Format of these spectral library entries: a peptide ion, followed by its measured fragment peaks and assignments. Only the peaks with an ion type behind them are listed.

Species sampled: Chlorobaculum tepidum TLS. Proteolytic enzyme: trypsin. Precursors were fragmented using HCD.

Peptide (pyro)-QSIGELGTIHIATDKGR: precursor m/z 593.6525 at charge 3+
187.071	80	int. GE
201.123	52	int. SI
232.140	11	y2
251.150	18	int. IH
272.160	17	int. LGT
284.160	25	a3
294.144	23	b3-18
300.155	37	int. IGE
312.155	33	b3
360.235	62	y3
369.177	44	b4
387.189	8	int. SIGE
409.219	24	int. GTIH
449.249	71	y8(2+)
498.219	11	b5
505.790	13	y9(2+)
506.291	13	y9(2+)+i
556.318	11	y10(2+)
575.821	16	y11-18(2+)
576.314	24	y5
584.825	88	y11(2+)
632.364	9	y12-18(2+)
632.863	13	y12-18(2+)+i
641.367	86	y12(2+)
647.347	100	y6
696.884	8	y13-18(2+)
705.889	15	y13(2+)
725.393	21	y14-18(2+)
734.399	71	y14(2+)
760.431	78	y7
897.490	72	y8
1010.573	16	y9
1168.640	7	y11
Estimated confidence: 99%

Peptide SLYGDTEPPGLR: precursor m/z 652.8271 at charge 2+
201.123	27	b2
288.203	100	y2
539.331	91	y5
769.422	23	y7
884.440	14	y8
941.473	56	y9
1104.538	32	y10
Estimated confidence: 99%

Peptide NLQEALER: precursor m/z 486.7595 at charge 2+
185.128	3	int. AL
200.139	98	a2
228.134	20	b2
242.150	5	int. LQ
243.134	3	int. LE
258.109	4	int. QE
287.135	7	y2-17
304.162	12	y2
329.146	5	int. QEA
356.193	6	b3
364.191	14	y6-18(2+)
364.683	3	y6-17(2+)
417.245	12	y3
599.315	7	y5-18
617.325	67	y5
727.374	14	y6-18
728.358	35	y6-17
745.383	100	y6
858.461	4	y7
Estimated confidence: 99%

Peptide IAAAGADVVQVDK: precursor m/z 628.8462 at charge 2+
185.128	100	b2
200.103	6	int. AAG
214.118	7	int. AAA
244.093	11	int. GAD
256.165	53	b3
262.139	8	y2
271.140	10	int. AAAG
286.139	13	int. ADV
315.130	6	int. AGAD
327.203	9	b4
343.162	17	int. QVD
361.209	12	y3
442.230	16	int. DVVQ
472.241	14	y4-17
489.267	22	y4
588.335	33	y5
687.405	13	y6
802.430	29	y7
873.466	9	y8
930.489	61	y9
1001.523	33	y10
1072.560	29	y11
Estimated confidence: 99%